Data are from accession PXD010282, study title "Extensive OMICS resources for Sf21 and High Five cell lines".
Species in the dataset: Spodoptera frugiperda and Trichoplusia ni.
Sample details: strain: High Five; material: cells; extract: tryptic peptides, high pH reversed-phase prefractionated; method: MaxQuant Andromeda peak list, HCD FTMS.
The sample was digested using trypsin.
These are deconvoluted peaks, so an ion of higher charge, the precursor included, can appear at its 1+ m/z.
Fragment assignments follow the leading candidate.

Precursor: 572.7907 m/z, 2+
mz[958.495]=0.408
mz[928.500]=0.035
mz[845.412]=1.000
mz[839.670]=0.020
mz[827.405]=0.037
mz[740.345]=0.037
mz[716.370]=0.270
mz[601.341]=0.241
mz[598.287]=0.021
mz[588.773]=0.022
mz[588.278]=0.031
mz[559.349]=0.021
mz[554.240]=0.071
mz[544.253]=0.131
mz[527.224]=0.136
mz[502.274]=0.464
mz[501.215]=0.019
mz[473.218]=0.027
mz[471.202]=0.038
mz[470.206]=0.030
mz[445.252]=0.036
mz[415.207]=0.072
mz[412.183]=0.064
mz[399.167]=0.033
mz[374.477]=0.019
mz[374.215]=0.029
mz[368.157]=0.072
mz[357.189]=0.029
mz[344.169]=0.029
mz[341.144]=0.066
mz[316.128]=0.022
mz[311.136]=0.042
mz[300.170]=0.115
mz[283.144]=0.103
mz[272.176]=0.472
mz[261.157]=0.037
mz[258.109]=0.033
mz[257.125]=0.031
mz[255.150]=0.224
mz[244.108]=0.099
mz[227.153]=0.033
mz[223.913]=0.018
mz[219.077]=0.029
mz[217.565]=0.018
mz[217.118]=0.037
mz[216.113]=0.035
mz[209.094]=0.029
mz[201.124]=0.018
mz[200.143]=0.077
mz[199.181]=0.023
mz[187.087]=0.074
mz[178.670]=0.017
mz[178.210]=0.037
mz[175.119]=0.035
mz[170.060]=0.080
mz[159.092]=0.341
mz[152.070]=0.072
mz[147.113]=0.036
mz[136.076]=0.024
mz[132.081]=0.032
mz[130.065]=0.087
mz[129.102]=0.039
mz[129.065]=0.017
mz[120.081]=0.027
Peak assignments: GA internal 129.07; imm(W) 159.09; y1 175.12; GAAG internal 257.13; a2 272.18; b2 300.17; y4-NH3 357.19; y4 374.22; y5 445.25; y6 502.27; y7 601.34; y8 716.37; y9-H2O 827.41; y9 845.41; y10 958.50
Matches: {"WLEDVGAAGAR": 0.99}
Elemental formula: C50H77N15O16 | Calculated mass: 1143.5673 Da | Mass error: -0.4 ppm | Explained intensity: 60% | Cleavages seen: 8 of 10 | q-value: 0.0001 | From protein: Liprin-beta-1 isoform X1 (LOC113508486, A0A7E5X2D7) | Protein positions: 609-619 | Species: Trichoplusia ni | Measured neutral mass: 1143.567 Da